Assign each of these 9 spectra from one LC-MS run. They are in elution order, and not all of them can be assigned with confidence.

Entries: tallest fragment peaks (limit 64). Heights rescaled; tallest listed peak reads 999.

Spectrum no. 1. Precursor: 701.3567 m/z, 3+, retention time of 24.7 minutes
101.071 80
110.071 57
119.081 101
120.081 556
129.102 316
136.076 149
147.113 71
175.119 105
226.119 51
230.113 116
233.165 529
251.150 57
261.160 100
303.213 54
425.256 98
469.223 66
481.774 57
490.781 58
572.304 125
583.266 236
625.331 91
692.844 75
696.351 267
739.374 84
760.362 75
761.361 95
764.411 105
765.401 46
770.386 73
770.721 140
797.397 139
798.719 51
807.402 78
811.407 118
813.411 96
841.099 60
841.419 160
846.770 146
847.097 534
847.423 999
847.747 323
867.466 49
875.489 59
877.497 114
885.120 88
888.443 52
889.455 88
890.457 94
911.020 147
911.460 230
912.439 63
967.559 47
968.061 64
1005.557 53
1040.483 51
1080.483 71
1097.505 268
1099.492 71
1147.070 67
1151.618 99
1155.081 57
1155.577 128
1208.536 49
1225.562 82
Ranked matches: {"KKGLC[+71.0371]YLQGENTLNYMR": "70%"}
Assigned peaks:
- 101.07: imm. Q
- 129.10: b(2)^2
- 136.08: imm. Y
- 175.12: y(1)
- 469.22: y(3)
- 583.27: y(4)
- 696.35: y(5)
- 764.41: b(6)
- 797.40: y(6)
- 877.50: b(7)
- 1005.56: b(8)
- 1040.48: y(8)
- 1080.48: y(9)-NH3
- 1097.51: y(9)
- 1208.54: y(10)-NH3
- 1225.56: y(10)

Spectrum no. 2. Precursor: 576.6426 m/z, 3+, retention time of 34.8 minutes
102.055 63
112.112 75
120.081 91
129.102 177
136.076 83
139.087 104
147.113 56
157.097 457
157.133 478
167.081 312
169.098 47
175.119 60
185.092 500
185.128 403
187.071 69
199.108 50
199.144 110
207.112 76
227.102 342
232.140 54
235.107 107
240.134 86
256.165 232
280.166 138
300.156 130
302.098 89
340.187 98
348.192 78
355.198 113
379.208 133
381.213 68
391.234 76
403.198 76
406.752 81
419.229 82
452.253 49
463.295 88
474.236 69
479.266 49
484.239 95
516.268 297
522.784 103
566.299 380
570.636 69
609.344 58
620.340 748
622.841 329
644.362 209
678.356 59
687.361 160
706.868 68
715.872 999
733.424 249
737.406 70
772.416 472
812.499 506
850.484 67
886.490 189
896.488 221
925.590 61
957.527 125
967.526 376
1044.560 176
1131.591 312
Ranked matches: {"[+26.0157]-ASLGEISSALEKHFGR": "85%"}
Mods: an acetaldehyde adduct on the N-terminus | Calculated mass: 1726.9002 Da | Error: +3.3 ppm | Intensity explained: 60% | Taxon: Akkermansia muciniphila
Assigned peaks:
- 102.06: imm. E
- 120.08: imm. F
- 157.10: a(2)
- 157.13: int AL-CO
- 167.08: b(2)-H2O
- 175.12: y(1)
- 185.09: b(2)
- 185.13: int AL
- 187.07: int GE
- 232.14: y(2)
- 280.17: b(3)-H2O
- 300.16: int LGE
- 355.20: b(4)
- 379.21: y(3)
- 479.27: y(8)^2
- 484.24: b(5)
- 516.27: y(4)
- 522.78: y(9)^2
- 566.30: y(10)^2
- 570.64: parent-H2O^3
- 622.84: y(11)^2
- 644.36: y(5)
- 678.36: y(12)-H2O^2
- 687.36: y(12)^2
- 706.87: y(13)-H2O^2
- 715.87: y(13)^2
- 772.42: y(14)^2
- 886.49: y(7)
- 957.53: y(8)
- 1044.56: y(9)
- 1131.59: y(10)

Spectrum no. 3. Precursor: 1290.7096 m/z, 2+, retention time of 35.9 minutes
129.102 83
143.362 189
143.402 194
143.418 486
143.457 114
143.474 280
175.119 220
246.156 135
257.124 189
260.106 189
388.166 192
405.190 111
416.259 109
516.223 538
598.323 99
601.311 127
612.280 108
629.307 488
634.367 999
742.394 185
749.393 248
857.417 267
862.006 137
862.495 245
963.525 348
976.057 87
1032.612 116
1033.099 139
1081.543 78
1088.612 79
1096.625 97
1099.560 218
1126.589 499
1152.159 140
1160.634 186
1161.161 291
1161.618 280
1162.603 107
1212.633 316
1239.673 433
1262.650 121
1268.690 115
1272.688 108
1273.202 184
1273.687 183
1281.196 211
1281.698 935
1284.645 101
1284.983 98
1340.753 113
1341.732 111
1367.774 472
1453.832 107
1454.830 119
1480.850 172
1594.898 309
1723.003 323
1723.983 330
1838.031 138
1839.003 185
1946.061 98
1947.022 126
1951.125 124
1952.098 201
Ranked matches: {"MQQQILDKNIKLYTIDAFAVAR via the M+1 peak": "99%"}
Mods: none | Formula: C116H191N31O33S | Calculated mass: 2578.3941 Da | Intensity explained: 70% | Taxon: Akkermansia muciniphila
Assigned peaks:
- 175.12: y(1)
- 246.16: y(2)
- 257.12: int QQ
- 260.11: b(2)
- 388.17: b(3)
- 416.26: y(4)
- 516.22: b(4)
- 601.31: a(5)
- 612.28: b(5)-NH3
- 629.31: b(5)
- 634.37: y(6)
- 742.39: b(6)
- 749.39: y(7)
- 857.42: b(7)
- 862.01: y(15)^2
- 862.50: y(8)
- 963.53: y(9)
- 976.06: y(17)^2
- 1032.61: y(18)^2
- 1081.54: b(9)-H2O
- 1096.63: y(19)^2
- 1099.56: b(9)
- 1126.59: y(10)
- 1152.16: y(20)-NH3^2
- 1160.63: y(20)^2
- 1212.63: b(10)
- 1239.67: y(11)
- 1281.20: parent-H2O^2
- 1281.70: parent-NH3^2
- 1340.75: b(11)
- 1367.77: y(12)
- 1453.83: b(12)
- 1454.83: b(12)+i
- 1480.85: y(13)
- 1594.90: y(14)
- 1723.00: y(15)
- 1838.03: y(16)
- 1946.06: b(16)
- 1951.13: y(17)

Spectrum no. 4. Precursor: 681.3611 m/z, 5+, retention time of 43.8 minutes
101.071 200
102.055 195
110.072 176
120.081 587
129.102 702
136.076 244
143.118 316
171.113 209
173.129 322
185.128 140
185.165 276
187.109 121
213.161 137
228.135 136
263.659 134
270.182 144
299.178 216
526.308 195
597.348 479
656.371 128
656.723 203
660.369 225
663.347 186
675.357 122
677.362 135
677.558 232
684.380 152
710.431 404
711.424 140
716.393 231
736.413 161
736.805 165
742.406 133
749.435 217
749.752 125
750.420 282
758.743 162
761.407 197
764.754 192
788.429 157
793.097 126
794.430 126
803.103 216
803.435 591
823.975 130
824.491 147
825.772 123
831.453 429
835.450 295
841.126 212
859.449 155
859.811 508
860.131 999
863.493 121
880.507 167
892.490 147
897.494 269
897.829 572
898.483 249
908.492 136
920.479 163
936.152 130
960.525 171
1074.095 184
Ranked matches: {"VLGVINDDTNDVGAVHLGIVHLFELDTDRVR via the M+1 peak": "30%", "VLGVIN[+0.9840]DDTNDVGAVHLGIVHLFELDTDRVR": "30%", "VLGVINDDTN[+0.9840]DVGAVHLGIVHLFELDTDRVR": "25%"}
Either deamidation, or the instrument picked a heavier isotope.
Taxon: Akkermansia muciniphila
Assigned peaks (best match):
- 102.06: imm. E
- 110.07: imm. H
- 120.08: imm. F
- 185.17: a(2)
- 213.16: b(2)
- 270.18: b(3)
- 677.56: parent-H2O^5
- 716.39: y(19)^3
- 825.77: y(22)^3
- 835.45: y(14)^2
- 859.45: y(23)^3
- 936.15: y(25)^3
- 960.53: y(16)^2
- 1074.10: y(19)^2

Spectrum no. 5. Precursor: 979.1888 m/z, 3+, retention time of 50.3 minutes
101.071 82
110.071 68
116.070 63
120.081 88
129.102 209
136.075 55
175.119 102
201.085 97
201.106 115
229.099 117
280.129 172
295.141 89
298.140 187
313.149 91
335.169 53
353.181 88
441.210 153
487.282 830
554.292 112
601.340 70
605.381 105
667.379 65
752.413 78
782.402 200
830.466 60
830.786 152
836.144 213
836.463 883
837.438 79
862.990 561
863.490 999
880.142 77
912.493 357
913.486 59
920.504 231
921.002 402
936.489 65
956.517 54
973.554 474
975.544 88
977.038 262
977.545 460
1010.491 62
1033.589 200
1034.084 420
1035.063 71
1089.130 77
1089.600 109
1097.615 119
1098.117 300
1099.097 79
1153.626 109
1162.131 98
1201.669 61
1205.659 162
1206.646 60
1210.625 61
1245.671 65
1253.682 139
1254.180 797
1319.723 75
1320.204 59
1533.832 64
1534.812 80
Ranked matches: {"EAPMPSQQ[+0.9840]LLDPVVLDLDPRDFAVIR": "40%", "EAPMPSQ[+0.9840]QLLDPVVLDLDPRDFAVIR": "30%", "EAPMPSQQLLDPVVLDLDPRDFAVIR via the M+1 peak": "15%"}
Taxon: Akkermansia muciniphila
Assigned peaks (best match):
- 101.07: imm. Q
- 120.08: imm. F
- 175.12: y(1)
- 201.09: b(2)
- 201.11: int PM-CO
- 229.10: int PM
- 280.13: b(3)-H2O
- 295.14: int PSQ-H2O
- 298.14: b(3)
- 313.15: int PSQ
- 487.28: y(8)^2
- 601.34: y(10)^2
- 605.38: y(5)
- 862.99: y(15)^2
- 863.49: y(15)^2+i
- 880.14: y(23)^3
- 912.49: y(24)^3
- 920.50: y(16)^2
- 921.00: y(16)^2+i
- 956.52: y(8)-NH3
- 973.55: y(8)
- 977.04: y(17)^2
- 977.55: y(17)^2+i
- 1033.59: y(18)^2
- 1034.08: y(18)^2+i
- 1089.60: y(19)-NH3^2
- 1098.12: y(19)^2
- 1153.63: y(20)-NH3^2
- 1162.13: y(20)^2
- 1201.67: y(10)
- 1205.66: y(21)^2
- 1245.67: y(22)-NH3^2
- 1254.18: y(22)^2
- 1319.72: y(23)^2

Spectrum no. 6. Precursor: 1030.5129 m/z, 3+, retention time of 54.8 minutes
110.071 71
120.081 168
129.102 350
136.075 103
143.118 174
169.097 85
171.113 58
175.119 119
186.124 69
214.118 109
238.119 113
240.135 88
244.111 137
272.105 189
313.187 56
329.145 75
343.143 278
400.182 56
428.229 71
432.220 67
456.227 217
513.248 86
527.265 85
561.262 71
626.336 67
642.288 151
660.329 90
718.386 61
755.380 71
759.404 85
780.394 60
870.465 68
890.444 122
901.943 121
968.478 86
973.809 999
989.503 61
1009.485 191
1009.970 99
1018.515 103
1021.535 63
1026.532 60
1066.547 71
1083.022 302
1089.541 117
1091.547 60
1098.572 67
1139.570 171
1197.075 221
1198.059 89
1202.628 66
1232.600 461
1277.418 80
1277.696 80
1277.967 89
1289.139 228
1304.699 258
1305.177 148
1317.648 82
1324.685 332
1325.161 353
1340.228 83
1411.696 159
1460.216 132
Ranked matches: {"GIPC[+71.0371]AIADIFSQGGEGGKDLAQMVVEAADR": "70%"}
Assigned peaks:
- 120.08: imm. F
- 143.12: a(2)
- 171.11: b(2)
- 175.12: y(1)
- 313.19: int LAQ
- 343.14: int PC[+71.0371]A
- 432.22: y(4)
- 456.23: int IPC[+71.0371]A
- 513.25: b(5)
- 527.27: int PC[+71.0371]AIA
- 561.26: y(5)
- 626.34: b(6)
- 660.33: y(6)
- 759.40: y(7)
- 780.39: y(15)^2
- 890.44: y(8)
- 901.94: y(18)^2
- 973.81: y(28)^3
- 1009.49: y(20)^2
- 1018.52: y(9)
- 1083.02: y(21)^2
- 1089.54: y(10)
- 1091.55: b(22)-H2O^2
- 1139.57: y(22)^2
- 1197.08: y(23)^2
- 1202.63: y(11)
- 1232.60: y(24)^2
- 1289.14: y(25)^2
- 1317.65: y(12)
- 1411.70: y(27)^2
- 1460.22: y(28)^2

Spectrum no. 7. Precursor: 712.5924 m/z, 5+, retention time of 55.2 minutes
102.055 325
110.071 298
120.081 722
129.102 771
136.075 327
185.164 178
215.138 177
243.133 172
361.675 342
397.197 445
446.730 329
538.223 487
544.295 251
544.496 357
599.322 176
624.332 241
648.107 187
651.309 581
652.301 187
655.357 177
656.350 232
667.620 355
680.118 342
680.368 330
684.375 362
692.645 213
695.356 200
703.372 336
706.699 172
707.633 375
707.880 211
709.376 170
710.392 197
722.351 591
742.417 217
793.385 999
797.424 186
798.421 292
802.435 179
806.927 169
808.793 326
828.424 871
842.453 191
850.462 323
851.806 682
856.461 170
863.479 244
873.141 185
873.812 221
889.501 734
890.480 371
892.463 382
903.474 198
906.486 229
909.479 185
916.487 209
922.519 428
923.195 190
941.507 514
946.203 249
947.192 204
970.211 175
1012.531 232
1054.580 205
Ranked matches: {"HAEEALAAVLESIKEGVQESGKVQIIGFGTFATK via the M+1 peak": "50%", "HAEEALAAVLESIKEGVQESGKVQ[+0.9840]IIGFGTFATK": "30%", "HAEEALAAVLESIKEGVQ[+0.9840]ESGKVQIIGFGTFATK": "5%"}
Either deamidation, or the instrument picked a heavier isotope.
Taxon: Akkermansia muciniphila
Assigned peaks (best match):
- 102.06: imm. E
- 110.07: imm. H
- 120.08: imm. F
- 129.10: y(1)-H2O
- 215.14: int LE-CO
- 243.13: int LE
- 361.68: b(7)^2
- 397.20: b(8)^2
- 446.73: b(9)^2
- 538.22: b(5)
- 624.33: y(6)
- 651.31: b(6)
- 656.35: y(19)^3
- 722.35: b(7)
- 793.39: b(8)
- 828.42: y(8)
- 851.81: y(24)^3
- 873.14: b(25)^3
- 889.50: y(25)^3
- 892.46: b(9)
- 922.52: y(26)^3
- 941.51: y(9)
- 946.20: y(27)^3
- 1054.58: y(10)

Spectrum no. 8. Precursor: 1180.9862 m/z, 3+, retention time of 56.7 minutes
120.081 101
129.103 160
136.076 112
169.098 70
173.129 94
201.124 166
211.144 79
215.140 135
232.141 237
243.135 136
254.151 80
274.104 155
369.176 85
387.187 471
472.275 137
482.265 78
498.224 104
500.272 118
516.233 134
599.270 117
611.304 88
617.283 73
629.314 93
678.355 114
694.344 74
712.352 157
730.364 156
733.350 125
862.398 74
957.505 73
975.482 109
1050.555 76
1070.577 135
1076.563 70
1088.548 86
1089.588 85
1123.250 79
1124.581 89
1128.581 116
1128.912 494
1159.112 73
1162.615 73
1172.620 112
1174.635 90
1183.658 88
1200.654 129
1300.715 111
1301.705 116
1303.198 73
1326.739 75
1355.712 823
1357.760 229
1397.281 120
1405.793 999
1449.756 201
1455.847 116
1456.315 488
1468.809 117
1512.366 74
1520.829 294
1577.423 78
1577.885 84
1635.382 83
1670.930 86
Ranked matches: {"LSADLETPISLFLSLTQNKIPGLLLESAEVDGR via the M+1 peak": "90%"}
Mods: none | Formula: C158H263N39O52 | Calculated mass: 3538.9134 Da | Intensity explained: 65% | Taxon: Akkermansia muciniphila
Assigned peaks:
- 120.08: imm. F
- 173.13: a(2)
- 201.12: b(2)
- 211.14: int PI
- 215.14: int LT
- 232.14: y(2)
- 243.14: int LE
- 254.15: b(3)-H2O
- 274.10: int SAD
- 369.18: b(4)-H2O
- 387.19: b(4)
- 472.28: a(5)
- 482.27: b(5)-H2O
- 500.27: b(5)
- 611.30: b(6)-H2O
- 629.31: b(6)
- 678.36: y(13)^2
- 712.35: b(7)-H2O
- 730.36: b(7)
- 733.35: y(7)
- 862.40: y(8)
- 975.48: y(9)
- 1070.58: y(20)^2
- 1088.55: y(10)
- 1174.64: parent-H2O^3
- 1200.65: y(22)^2
- 1300.72: y(24)^2
- 1355.71: y(13)
- 1397.28: y(26)-NH3^2
- 1405.79: y(26)^2
- 1456.32: y(27)^2
- 1468.81: y(14)
- 1520.83: y(28)^2

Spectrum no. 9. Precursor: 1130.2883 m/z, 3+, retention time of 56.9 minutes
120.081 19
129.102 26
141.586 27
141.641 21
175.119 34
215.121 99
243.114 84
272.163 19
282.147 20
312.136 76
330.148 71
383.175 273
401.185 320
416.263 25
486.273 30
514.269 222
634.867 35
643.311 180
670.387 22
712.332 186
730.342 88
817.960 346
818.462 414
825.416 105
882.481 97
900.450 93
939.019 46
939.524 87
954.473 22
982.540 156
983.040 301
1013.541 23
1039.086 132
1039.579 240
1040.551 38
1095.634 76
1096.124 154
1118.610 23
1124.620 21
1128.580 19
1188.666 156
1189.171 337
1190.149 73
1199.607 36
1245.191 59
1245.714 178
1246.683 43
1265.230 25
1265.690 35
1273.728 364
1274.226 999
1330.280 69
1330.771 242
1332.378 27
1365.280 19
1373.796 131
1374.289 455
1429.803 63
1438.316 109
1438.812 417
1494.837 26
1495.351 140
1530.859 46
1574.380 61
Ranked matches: {"[+26.0157]-CLSALESLGLDALLSIEPPTAPWRGKVEQIR": "90%"}
Mods: an acetaldehyde adduct on the N-terminus | Calculated mass: 3387.8224 Da | Error: +6.1 ppm | Intensity explained: 72% | Taxon: Akkermansia muciniphila
Assigned peaks:
- 175.12: y(1)
- 215.12: a(2)
- 243.11: b(2)
- 272.16: int LSA
- 312.14: b(3)-H2O
- 330.15: b(3)
- 383.18: b(4)-H2O
- 401.19: b(4)
- 416.26: y(3)
- 486.27: a(5)
- 514.27: b(5)
- 634.87: y(10)^2
- 643.31: b(6)
- 670.39: y(11)^2
- 712.33: b(7)-H2O
- 730.34: b(7)
- 817.96: y(14)^2
- 818.46: y(14)^2+i
- 825.42: b(8)-H2O
- 882.48: y(15)^2
- 900.45: b(9)
- 939.02: y(16)^2
- 939.52: y(16)^2+i
- 982.54: y(17)^2
- 983.04: y(17)^2+i
- 1013.54: b(10)
- 1039.09: y(18)^2
- 1039.58: y(18)^2+i
- 1095.63: y(19)^2
- 1124.62: parent-NH3^3
- 1128.58: b(11)
- 1188.67: y(21)^2
- 1189.17: y(21)^2+i
- 1199.61: b(12)
- 1245.19: y(22)^2
- 1273.73: y(23)^2
- 1274.23: y(23)^2+i
- 1429.80: y(26)-NH3^2
- 1438.32: y(26)^2
- 1494.84: y(27)^2

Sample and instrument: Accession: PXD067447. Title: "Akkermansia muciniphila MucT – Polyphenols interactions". Species sampled: Akkermansia muciniphila ATCC BAA-835. Sample details: strain: MucT (ATCC BAA-835); material: cells; medium: basal medium; treatment: vehicle control; time: 21 h. The protease here was trypsin. Instrument and fragmentation method: Orbitrap Exploris 480, HCD.